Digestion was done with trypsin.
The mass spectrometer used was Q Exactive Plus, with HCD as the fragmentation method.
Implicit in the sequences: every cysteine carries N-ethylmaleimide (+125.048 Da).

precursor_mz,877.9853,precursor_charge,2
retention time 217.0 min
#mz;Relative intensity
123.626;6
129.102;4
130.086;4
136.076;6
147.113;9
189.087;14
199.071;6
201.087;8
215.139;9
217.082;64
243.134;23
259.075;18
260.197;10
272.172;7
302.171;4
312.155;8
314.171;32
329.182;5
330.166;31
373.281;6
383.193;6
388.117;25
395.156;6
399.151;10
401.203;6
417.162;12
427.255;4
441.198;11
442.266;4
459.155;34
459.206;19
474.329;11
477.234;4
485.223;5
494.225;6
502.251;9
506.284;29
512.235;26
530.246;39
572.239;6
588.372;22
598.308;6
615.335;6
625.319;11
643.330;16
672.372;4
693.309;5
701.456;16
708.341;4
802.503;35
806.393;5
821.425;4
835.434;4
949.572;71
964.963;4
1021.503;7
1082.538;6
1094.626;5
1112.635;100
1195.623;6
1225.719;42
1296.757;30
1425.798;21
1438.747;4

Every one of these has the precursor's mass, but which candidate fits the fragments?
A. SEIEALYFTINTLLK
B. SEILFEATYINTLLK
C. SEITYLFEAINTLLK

A - SEIEALYFTINTLLK. b and y ions matched to peaks: 18 for A, 9 for B and 9 for C.

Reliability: near certain
What each peak is:
129.102 y1-H2O
130.086 y1-NH3
136.076 imm. Y
147.113 y1
189.087 a2
199.071 b2-H2O
201.087 internal EA
215.139 internal TI
217.082 b2
243.134 internal EI
260.197 y2
302.171 a3
312.155 b3-H2O
314.171 internal IEA
329.182 internal TIN
330.166 b3
373.281 y3
427.255 internal IEAL
441.198 b4-H2O
442.266 internal INTL
459.206 b4
474.329 y4
477.234 internal EALY
502.251 a5
512.235 b5-H2O
530.246 b5
588.372 y5
615.335 a6
625.319 b6-H2O
643.330 b6
701.456 y6
802.503 y7
806.393 b7
949.572 y8
1094.626 y9-H2O
1112.635 y9
1225.719 y10
1296.757 y11
1425.798 y12